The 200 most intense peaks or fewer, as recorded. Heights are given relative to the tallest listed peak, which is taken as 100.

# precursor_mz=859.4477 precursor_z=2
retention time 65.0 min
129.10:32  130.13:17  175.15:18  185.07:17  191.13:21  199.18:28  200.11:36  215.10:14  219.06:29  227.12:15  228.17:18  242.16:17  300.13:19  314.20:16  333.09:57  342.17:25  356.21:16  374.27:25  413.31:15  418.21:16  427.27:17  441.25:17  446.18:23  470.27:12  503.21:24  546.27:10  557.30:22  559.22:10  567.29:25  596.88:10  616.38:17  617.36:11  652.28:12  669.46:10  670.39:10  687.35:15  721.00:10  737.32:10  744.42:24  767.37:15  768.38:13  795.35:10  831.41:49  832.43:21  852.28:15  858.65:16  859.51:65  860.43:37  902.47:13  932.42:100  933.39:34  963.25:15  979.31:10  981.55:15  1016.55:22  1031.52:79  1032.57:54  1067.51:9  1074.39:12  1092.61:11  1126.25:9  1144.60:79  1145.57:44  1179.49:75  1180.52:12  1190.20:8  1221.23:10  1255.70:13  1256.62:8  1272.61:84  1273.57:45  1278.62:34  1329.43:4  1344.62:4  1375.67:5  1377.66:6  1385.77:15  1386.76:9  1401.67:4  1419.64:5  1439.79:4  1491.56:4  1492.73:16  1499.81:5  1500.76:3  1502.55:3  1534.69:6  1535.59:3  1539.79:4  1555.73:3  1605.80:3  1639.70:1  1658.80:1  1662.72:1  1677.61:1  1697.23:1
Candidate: SMNIQLVTSQIEAQR
Assignment confidence: secure
Calculated monoisotopic mass: 1716.8829 Da
Cleavages seen: 12 of 14
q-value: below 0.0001
Organism: Xenopus laevis
Precursor neutral mass: 1716.881 Da
Order taken from the database: S1-M2, A13-Q14
Explained peaks: y8 = 932.42; y11 = 1272.61; y9 = 1031.52; y10 = 1144.60; b3 = 333.09; y9 iso1 = 1032.57; y7 = 831.41; y11 iso1 = 1273.57; y10 iso1 = 1145.57; y8 iso1 = 933.39; b2 = 219.06; y3 = 374.27; y4 = 503.21; y6 = 744.42; b4 = 446.18; b5-NH3 = 557.30; y7 iso1 = 832.43; a2 = 191.13; y1 = 175.15; y5 = 616.38; a4 = 418.21; y3-H2O = 356.21; b6 = 687.35; y12 = 1385.77; b6-NH3 = 670.39; a5 = 546.27; b6-H2O = 669.46; y12 iso1 = 1386.76; y13 = 1499.81; b12 = 1344.62; y13 iso1 = 1500.76

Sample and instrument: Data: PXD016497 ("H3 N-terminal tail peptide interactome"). The specimen is from Xenopus laevis. The sample: material: egg extract; extract: biotinylated H3.3 N-terminal tail peptide pull-down, streptavidin beads. Proteolysis: trypsin. Fragmentation: HCD; instrument: Orbitrap Fusion. The fragment scans are low resolution (about ±0.5 m/z).